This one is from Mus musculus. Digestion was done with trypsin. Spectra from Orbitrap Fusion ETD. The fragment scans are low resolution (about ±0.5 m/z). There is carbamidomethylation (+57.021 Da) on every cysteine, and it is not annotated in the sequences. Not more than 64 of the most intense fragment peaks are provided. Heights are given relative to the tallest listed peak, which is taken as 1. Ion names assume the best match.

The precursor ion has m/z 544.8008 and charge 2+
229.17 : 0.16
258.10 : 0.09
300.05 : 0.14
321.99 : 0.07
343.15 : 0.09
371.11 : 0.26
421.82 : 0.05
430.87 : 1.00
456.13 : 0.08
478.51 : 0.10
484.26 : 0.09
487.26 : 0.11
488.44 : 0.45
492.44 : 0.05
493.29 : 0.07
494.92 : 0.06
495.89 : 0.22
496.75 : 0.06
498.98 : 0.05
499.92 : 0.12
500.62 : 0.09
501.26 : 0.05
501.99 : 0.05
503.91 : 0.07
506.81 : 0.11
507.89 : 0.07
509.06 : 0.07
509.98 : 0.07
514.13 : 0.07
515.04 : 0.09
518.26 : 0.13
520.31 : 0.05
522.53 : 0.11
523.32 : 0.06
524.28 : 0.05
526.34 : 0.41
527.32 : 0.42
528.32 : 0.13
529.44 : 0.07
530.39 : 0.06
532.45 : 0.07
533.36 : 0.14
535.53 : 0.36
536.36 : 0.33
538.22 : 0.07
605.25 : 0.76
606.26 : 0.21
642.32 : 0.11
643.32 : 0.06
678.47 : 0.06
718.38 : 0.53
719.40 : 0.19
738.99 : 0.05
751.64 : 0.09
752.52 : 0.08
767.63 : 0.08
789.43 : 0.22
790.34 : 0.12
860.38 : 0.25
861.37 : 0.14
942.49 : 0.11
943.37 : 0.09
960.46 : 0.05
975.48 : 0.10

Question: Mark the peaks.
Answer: 518.26 y4+; 605.25 y5+ +S; 718.38 y6+ +I; 789.43 y7+ +A; 860.38 y8+ +A; 430.87 y8++; 975.48 y9+ +D; 488.44 y9++; 229.17 b2+ +ID; 300.05 b3+ +A; 371.11 b4+ +A; 484.26 b5+ +I; 942.49 b9+; 258.10 y2-H2O+; 501.26 y4-NH3+; 343.15 a4+; 535.53 precursor-H2O++; 606.26 y5+ isotope; 719.40 y6+ isotope; 790.34 y7+ isotope; 861.37 y8+ isotope

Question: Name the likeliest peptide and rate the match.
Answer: IDAAISNKEK
Estimated confidence: almost certain
Not ruled out: n/a

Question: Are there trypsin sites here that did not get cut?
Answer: missed=1; after K8.

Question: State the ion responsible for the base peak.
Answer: It is y8++ at m/z 430.87: the last 8 residues (AAISNKEK), charge 2+.

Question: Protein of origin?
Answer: Stromelysin-1 (Mmp3, P28862), residues 388 to 397.